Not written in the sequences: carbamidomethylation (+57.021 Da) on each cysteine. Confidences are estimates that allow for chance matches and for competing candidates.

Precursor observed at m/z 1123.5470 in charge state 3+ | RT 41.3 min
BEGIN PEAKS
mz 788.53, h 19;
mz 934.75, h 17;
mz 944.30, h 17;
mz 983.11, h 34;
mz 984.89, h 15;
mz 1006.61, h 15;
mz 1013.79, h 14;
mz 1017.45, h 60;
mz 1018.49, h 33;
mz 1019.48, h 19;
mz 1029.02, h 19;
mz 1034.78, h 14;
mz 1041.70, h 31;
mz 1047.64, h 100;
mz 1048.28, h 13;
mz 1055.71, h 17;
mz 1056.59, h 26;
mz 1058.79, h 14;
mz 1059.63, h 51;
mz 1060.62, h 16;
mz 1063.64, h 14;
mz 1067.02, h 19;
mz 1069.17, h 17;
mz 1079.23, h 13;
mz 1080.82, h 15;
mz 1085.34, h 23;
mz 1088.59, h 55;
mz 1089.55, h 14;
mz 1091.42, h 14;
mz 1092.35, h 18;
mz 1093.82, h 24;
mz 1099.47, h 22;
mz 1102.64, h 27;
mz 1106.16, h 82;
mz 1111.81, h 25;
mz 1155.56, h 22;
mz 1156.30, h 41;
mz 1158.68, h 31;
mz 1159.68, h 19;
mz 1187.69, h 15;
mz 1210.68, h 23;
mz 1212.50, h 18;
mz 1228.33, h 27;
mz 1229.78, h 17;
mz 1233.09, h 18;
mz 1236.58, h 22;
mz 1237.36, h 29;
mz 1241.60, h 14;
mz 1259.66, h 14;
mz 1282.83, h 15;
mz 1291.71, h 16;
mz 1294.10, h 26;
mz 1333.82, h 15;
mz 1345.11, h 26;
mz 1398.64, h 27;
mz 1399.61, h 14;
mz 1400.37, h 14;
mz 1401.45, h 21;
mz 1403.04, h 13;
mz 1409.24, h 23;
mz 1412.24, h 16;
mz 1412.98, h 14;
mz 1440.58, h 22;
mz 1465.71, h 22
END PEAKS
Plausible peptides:
1. DLPLLETDPSQVHADAYDMVVN(deam)GVELGGGSIR (high, 85%)
Calculated mass: 3367.6242 Da
Matched intensity: 33%
Taxon: Eubacterium limosum
Precursor neutral mass: 3367.619 Da
Order taken from the database: D1-L4, E6-T7, P9-Q11, V12-M19, N22-G23, E25-L26, G27-R32
Annotation:
- y8, 788.53
- y30³⁺ or b19-H2O²⁺, 1047.64
- b19²⁺, 1056.59
- y11, 1059.63
- y11 iso1, 1060.62
- y21²⁺, 1080.82
- b20²⁺, 1106.16
- b21²⁺, 1155.56
- y12, 1158.68
- y12 iso1, 1159.68
- y24²⁺, 1236.58
- b23²⁺, 1241.60
- y25²⁺, 1294.10
- y27²⁺, 1409.24
- b26²⁺, 1412.24
- y28²⁺, 1465.71

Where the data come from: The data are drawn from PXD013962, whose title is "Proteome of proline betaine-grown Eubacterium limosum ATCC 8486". The sample comes from Eubacterium limosum. Sample details: strain: ATCC 8486; material: cells; medium: defined medium with 50 mM proline betaine; treatment: growth substrate proline betaine. Peptides were produced with trypsin as the protease. Instrument used: Orbitrap Fusion. The fragment scans are low resolution (about ±0.5 m/z).